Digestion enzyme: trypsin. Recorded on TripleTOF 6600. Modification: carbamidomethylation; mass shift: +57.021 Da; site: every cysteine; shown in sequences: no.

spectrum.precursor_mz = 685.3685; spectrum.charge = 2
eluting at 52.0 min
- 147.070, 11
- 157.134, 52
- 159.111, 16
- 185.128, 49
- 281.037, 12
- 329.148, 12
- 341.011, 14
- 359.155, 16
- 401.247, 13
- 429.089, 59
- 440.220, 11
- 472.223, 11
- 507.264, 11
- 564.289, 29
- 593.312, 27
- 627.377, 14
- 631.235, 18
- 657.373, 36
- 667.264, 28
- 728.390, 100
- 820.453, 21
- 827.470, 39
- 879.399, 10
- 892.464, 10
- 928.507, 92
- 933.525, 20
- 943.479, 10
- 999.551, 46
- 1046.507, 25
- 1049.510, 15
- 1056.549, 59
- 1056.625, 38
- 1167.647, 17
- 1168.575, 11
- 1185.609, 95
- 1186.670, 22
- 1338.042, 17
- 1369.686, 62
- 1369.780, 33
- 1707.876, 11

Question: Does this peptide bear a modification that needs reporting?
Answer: Negative.

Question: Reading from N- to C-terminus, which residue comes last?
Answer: K, lysine.

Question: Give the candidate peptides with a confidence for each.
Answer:
1. ALEGATVAFTYVK - 0.99

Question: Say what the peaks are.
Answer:
657.373	y5+
728.390	y6+
827.470	y7+
928.507	y8+
999.551	y9+
1185.609	y11+
593.312	y11++
185.128	b2+
1168.575	y11-NH3+
943.479	b10-H2O+
157.134	a2+
359.155	EGAT internal